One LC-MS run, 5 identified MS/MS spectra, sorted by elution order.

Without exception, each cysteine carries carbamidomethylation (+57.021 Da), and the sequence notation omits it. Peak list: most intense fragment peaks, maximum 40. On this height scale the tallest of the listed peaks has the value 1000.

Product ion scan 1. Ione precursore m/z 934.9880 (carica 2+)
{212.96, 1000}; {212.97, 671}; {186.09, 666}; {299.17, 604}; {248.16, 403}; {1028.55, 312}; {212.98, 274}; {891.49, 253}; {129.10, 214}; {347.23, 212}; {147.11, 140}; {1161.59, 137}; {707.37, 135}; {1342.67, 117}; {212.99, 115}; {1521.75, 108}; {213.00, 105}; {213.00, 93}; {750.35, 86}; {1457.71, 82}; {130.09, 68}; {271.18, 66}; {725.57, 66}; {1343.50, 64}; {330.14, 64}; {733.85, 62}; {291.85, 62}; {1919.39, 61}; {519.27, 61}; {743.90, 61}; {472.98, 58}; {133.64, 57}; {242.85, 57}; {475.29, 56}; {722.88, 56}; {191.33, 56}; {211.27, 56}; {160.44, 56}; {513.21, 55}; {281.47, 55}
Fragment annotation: 147.11 is y1, 248.16 is y2, 347.23 is y3, 475.29 is y4, 707.37 is y6, 891.49 is y8, 1028.55 is y9, 1342.67 is y12, 186.09 is b2, 299.17 is b3, 1521.75 is b14, 129.10 is y1-H2O, 130.09 is y1-NH3, 271.18 is a3
Proposed peptide: ANLLNNEAHAITMQVTK isolated at M+1
Conf.: good
Next best: none found
Explained intensity: 48% | Protein: ATP-dependent DNA helicase Q1 (RECQL, P46063) | Organism: Homo sapiens

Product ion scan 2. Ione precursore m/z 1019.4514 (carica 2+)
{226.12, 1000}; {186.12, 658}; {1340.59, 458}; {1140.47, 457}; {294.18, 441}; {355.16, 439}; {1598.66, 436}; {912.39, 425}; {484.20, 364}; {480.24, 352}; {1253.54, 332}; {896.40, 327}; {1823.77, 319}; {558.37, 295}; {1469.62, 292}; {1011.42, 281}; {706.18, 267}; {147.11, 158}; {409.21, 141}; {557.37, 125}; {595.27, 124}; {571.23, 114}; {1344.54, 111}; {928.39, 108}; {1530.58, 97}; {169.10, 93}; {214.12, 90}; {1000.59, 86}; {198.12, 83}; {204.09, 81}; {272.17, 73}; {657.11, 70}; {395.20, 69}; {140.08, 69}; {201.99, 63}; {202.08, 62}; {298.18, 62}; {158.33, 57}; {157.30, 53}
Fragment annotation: 147.11 is y1, 294.18 is y2, 409.21 is y3, 480.24 is y4, 595.27 is y5, 896.40 is y8, 1011.42 is y9, 1140.47 is y10, 1253.54 is y11, 1340.59 is y12, 1469.62 is y13, 1598.66 is y14, 1823.77 is y16, 912.39 is y16^2, 214.12 is b2, 186.12 is a2, 198.12 is PQ-CO internal, 226.12 is PQ internal, 355.16 is PQE internal, 484.20 is PQEE internal, 571.23 is PQEES internal
Proposed peptide: NVPQEESLEDSDVDADFK isolated at M+1
Conf.: good
Next best: none found
Explained intensity: 80% | Protein: Importin subunit alpha-4 (KPNA3, O00505) | Organism: Homo sapiens

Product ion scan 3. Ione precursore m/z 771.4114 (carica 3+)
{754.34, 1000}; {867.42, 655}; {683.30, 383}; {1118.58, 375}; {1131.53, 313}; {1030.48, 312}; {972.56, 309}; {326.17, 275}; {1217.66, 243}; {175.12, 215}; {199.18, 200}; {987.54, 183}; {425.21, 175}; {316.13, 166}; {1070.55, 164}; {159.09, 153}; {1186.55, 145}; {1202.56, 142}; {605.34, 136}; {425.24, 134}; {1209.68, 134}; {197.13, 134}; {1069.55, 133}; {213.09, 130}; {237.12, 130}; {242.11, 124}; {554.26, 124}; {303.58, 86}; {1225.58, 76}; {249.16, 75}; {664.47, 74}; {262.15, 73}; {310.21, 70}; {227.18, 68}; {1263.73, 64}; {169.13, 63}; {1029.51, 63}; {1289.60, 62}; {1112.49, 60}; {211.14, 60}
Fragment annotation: 175.12 is y1, 262.15 is y2, 425.21 is y3, 554.26 is y4, 683.30 is y5, 754.34 is y6, 867.42 is y7, 1030.48 is y8, 1131.53 is y9, 1202.56 is y10, 1289.60 is y11, 227.18 is b2, 664.47 is b6, 169.13 is b3-H2O^2, 1263.73 is b12-H2O, 199.18 is a2, 197.13 is PV internal, 310.21 is PVL internal
Proposed peptide: IIKPVLTQESATYIAEEYSR isolated at M+1
Conf.: good
Next best: none found
Explained intensity: 55% | Protein: DNA replication licensing factor MCM3 (MCM3, P25205) | Organism: Homo sapiens

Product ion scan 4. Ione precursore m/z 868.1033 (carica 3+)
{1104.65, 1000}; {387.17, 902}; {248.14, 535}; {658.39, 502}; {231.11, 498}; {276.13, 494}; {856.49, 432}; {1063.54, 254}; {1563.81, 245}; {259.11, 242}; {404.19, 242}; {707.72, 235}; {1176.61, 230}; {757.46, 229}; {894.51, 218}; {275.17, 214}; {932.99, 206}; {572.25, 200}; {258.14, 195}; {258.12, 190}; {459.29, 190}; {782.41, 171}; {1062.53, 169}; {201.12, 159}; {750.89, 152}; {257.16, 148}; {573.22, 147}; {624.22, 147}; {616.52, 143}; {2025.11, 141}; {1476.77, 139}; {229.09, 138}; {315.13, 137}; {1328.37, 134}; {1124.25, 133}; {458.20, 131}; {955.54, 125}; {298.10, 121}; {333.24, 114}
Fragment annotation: 275.17 is y2, 459.29 is y4, 658.39 is y6, 757.46 is y7, 894.51 is y8, 1104.65 is y10, 1476.77 is y13, 1563.81 is y14, 782.41 is y14^2, 932.99 is y17^2, 276.13 is b2, 404.19 is b3, 257.16 is y2-H2O, 258.14 is y2-NH3, 258.12 is b2-H2O, 259.11 is b2-NH3, 387.17 is b3-NH3, 458.20 is b4-NH3, 572.25 is b5-H2O, 573.22 is b5-NH3, 248.14 is a2, 201.12 is SL internal, 315.13 is QAD internal
Proposed peptide: QFQADFTSLSDQEPLHVAQALQK isolated at M+1
Conf.: good
Next best: none found
Explained intensity: 68% | Protein: Plasminogen activator inhibitor 1 (SERPINE1, P05121) | Organism: Homo sapiens

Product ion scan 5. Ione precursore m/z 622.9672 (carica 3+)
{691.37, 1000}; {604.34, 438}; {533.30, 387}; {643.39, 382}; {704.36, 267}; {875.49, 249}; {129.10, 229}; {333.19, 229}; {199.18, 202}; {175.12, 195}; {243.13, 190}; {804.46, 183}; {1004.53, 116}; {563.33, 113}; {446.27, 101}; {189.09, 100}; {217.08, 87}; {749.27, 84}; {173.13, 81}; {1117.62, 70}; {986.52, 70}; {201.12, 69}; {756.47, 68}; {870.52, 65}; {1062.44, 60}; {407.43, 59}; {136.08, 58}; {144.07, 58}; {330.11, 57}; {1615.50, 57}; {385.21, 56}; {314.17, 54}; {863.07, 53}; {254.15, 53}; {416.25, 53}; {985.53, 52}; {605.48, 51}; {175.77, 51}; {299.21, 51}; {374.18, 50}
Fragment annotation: 175.12 is y1, 333.19 is y3, 446.27 is y4, 533.30 is y5, 604.34 is y6, 691.37 is y7, 804.46 is y8, 875.49 is y9, 1004.53 is y10, 1117.62 is y11, 217.08 is b2, 749.27 is b7, 1062.44 is b10, 986.52 is y10-H2O, 330.11 is b3-H2O, 189.09 is a2, 173.13 is LS-CO internal, 201.12 is LS internal, 243.13 is LE internal, 314.17 is ALE internal, 385.21 is ALEA internal
Proposed peptide: DTMSDQALEALSASLGTR isolated at M+1
Conf.: good
Next best: none found
Explained intensity: 66% | Protein: Calpastatin (CAST, P20810) | Organism: Homo sapiens

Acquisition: The sample was prepared from Homo sapiens. Conditions of this sample: strain: primary adipose-derived stem cells; medium: StemPro E8 serum- and albumin-free medium; time: 24 h preconditioning; method: nanoUPLC C18 reversed phase, Q Exactive Plus, positive mode, label-free. The proteins had been digested by trypsin. Fragment ions were generated by HCD.